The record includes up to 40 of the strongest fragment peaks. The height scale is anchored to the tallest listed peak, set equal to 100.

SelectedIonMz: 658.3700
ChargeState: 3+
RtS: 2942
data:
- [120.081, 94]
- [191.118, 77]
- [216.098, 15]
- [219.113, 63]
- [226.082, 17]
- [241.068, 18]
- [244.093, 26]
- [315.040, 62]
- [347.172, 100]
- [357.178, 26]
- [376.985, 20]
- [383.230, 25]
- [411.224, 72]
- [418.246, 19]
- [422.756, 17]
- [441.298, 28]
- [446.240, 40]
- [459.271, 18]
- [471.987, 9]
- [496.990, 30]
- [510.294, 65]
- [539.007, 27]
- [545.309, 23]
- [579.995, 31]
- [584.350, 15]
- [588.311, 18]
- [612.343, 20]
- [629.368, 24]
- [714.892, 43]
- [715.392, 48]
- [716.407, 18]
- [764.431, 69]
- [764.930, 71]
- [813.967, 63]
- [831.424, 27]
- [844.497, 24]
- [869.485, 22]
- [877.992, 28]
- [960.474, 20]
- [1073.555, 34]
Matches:
* FAQVVLQDLDKKENGLR (0.90)
Calculated monoisotopic mass: 1972.0742 Da | Precursor error: +7.1 ppm | Intensity explained: 63% | Backbone bonds with an ion: 8 of 16 | Protein match: Heat shock 70 kDa protein 14 (HSPA14, Q0VDF9) | Position in protein: 458-474 | Protein's organism: Homo sapiens | Neutral mass: 1972.088 Da | Order not shown by the fragments: F1-A2, L6-D10, N14-R17
Assigned peaks: {"120.081": "F immonium", "191.118": "a2", "216.098": "internal QD-CO", "219.113": "b2", "244.093": "internal QD", "347.172": "b3", "357.178": "internal LQD", "418.246": "a4", "422.756": "y7++", "446.240": "b4", "459.271": "y4", "545.309": "b5", "588.311": "y5", "714.892": "y12++", "715.392": "y12++ iso1", "716.407": "y6", "764.431": "y13++", "764.930": "y13++ iso1", "813.967": "y14++", "844.497": "y7", "869.485": "y15-NH3++", "877.992": "y15++"}

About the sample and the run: In terms of species, the sample is from Homo sapiens. Enzyme: trypsin. Fragmentation technique: HCD.